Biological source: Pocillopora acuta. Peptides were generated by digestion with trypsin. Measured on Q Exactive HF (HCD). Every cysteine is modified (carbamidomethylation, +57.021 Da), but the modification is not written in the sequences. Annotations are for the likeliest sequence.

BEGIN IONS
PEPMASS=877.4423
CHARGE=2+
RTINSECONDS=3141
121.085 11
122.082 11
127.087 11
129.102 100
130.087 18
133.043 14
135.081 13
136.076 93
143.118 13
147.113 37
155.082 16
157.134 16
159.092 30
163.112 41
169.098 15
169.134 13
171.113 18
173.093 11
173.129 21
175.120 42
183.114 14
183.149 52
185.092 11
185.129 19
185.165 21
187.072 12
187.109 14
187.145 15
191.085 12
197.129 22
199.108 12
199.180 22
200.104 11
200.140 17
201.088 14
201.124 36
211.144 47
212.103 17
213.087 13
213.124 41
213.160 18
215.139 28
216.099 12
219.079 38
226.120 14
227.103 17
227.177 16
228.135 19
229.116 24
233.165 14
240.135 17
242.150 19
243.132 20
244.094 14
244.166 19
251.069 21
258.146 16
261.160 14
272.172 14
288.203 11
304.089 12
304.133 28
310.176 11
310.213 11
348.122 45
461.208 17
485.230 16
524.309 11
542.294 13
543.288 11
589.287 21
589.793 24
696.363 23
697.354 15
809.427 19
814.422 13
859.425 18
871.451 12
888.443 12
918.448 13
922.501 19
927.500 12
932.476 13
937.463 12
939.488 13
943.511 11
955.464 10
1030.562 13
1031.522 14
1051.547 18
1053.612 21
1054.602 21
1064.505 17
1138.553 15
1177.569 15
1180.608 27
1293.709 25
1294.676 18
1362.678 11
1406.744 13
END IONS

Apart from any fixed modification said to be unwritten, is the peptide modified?
Yes, list oxidation on M1.

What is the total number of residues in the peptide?
15 residues in total.

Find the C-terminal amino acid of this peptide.
Lysine, K.

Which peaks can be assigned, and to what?
- 147.113: y1 +K
- 310.176: y2 +Y
- 524.309: y4 +TL
- 696.363: y6 +GD
- 809.427: y7 +L
- 1180.608: y10 +EEI
- 1293.709: y11 +L
- 219.079: b2 +M(ox)A
- 348.122: b3 +E
- 461.208: b4 +I
- 129.102: y1-H2O
- 130.087: y1-NH3
- 155.082: b2-CH4SO
- 191.085: a2
- 136.076: imm. Y

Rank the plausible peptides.
M(ox)AEILEEILGDTLYK, 90%

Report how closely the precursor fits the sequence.
Error in ppm: -8.8 (calculated m/z 877.4501).